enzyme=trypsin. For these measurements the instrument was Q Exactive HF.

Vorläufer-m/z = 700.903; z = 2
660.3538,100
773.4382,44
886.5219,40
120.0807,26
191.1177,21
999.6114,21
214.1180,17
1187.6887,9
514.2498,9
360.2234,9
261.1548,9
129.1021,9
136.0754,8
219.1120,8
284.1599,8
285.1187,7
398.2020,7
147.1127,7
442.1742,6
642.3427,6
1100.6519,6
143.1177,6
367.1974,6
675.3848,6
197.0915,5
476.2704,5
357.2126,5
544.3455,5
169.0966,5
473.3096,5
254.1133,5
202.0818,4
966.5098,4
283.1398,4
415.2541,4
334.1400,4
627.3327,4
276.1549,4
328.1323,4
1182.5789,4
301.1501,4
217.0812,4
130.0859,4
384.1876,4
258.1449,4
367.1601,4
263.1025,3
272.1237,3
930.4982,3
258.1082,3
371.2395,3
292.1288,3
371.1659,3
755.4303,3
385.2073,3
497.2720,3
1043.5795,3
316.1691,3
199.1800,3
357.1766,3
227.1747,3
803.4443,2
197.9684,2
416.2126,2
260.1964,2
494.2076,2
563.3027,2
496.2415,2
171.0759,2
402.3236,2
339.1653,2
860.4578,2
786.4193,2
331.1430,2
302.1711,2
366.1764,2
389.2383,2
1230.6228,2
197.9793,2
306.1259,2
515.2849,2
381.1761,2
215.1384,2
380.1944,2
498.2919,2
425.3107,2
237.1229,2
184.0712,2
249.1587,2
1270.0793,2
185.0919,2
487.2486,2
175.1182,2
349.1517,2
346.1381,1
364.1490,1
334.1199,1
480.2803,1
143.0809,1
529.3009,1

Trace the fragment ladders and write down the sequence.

Given a precursor m/z of 700.903 and a charge of 2+, the neutral mass equals 1399.791 Da.

y-ion ladder, read starting at the C-terminus, from H2O plus a proton (19.018):
y1 147.1127: +128.0949 = K
y2 276.1549: +129.0422 = E
y3 389.2383: +113.0834 = L/I
y4 476.2704: +87.0321 = S
y5 563.3027: +87.0323 = S
y6 660.3538: +97.0511 = P
y7 773.4382: +113.0844 = L/I
y8 886.5219: +113.0837 = L/I
y9 999.6114: +113.0895 = L/I
y10 1100.6519: +101.0405 = T
y11 1187.6887: +87.0368 = S
Step from the final y ion to the whole peptide (MH+): 213.11 = maybe G + R, or N + V; order not shown

b series, N-terminal residue first, counted from a proton (1.007):
b2 214.1180: +213.1107 = maybe G + R, or N + V; order not shown
b3 301.1501: +87.0321 = S
b5 515.2849: +214.1348 = maybe L/I + T; order not shown

Combined: [gap 213.1107]STLLLPSSLEK. These steps give only the mass of each gap. I and L are not distinguished.

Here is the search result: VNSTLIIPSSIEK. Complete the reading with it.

Gap 213.1107 -> VN (213.111)
Total: 1399.792 Da calculated, 1399.791 Da from the precursor.

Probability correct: 0.99
What each peak is: 147.1127 is y(1) +K | 276.1549 is y(2) +E | 389.2383 is y(3) +I | 476.2704 is y(4) +S | 563.3027 is y(5) +S | 660.3538 is y(6) +P | 773.4382 is y(7) +I | 886.5219 is y(8) +I | 999.6114 is y(9) +L | 1100.6519 is y(10) +T | 1187.6887 is y(11) +S | 214.1180 is b(2) +VN | 301.1501 is b(3) +S | 515.2849 is b(5) +TL | 129.1021 is y(1)-18 | 130.0859 is y(1)-17 | 258.1449 is y(2)-18 | 642.3427 is y(6)-18 | 755.4303 is y(7)-18 | 197.0915 is b(2)-17 | 283.1398 is b(3)-18 | 384.1876 is b(4)-18 | 497.2720 is b(5)-18 | 184.0712 is int(NS-18) | 185.0919 is int(PS) | 199.1800 is int(LI-28) | 202.0818 is int(NS) | 215.1384 is int(TL) | 227.1747 is int(LI) | 254.1133 is int(PSS-18) | 272.1237 is int(PSS) | 284.1599 is int(STL-18) | 302.1711 is int(STL) | 385.2073 is int(IPSS) | 415.2541 is int(STLI) | 416.2126 is int(NSTL) | 514.2498 is int(PSSIE)
Probably mixed in: AFDTYQMAIVNK, charge 2, m/z 700.85; its peaks: 219.1120 is b(2) | 261.1548 is y(2) | 334.1400 is b(3) | 360.2234 is y(3) | 473.3096 is y(4) | 544.3455 is y(5) | 675.3848 is y(6) | 803.4443 is y(7) | 966.5098 is y(8) | 1182.5789 is y(10)